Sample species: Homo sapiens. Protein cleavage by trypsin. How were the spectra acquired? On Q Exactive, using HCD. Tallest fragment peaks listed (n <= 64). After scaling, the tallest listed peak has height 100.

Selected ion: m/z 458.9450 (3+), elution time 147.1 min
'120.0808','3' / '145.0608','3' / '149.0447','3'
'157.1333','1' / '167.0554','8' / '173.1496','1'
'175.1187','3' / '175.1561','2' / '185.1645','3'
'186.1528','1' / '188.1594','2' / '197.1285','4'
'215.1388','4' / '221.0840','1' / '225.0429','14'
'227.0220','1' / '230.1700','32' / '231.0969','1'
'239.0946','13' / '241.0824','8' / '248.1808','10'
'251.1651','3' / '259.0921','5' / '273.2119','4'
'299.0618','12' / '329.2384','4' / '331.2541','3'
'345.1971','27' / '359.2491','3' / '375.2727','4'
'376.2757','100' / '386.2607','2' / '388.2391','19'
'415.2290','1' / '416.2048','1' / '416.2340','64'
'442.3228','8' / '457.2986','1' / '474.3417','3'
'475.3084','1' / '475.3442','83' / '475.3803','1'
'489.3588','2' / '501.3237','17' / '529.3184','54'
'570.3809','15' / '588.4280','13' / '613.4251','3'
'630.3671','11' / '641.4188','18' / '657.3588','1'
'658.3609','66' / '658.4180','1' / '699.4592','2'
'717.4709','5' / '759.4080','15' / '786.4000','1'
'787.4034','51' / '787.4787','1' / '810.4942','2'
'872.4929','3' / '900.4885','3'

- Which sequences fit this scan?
  (+229.16)-DAIEELVK(+229.16) (prob. 99%)

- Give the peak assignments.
  376.28  y1
475.34  y2
658.36  b4
416.23  b2
529.32  b3
787.40  b5
230.17  intact tag
345.20  b1
388.24  a2
501.32  a3
759.41  a5
588.43  y3
630.37  a4
241.08  internal-EE-H2O
259.09  internal-EE
717.47  y4
900.49  b6
359.25  y1-NH3
872.49  a6
699.46  y4-H2O
231.10  internal-EE-CO

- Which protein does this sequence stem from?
  Double-strand break repair protein MRE11 (MRE11, P49959), residues 468 to 475.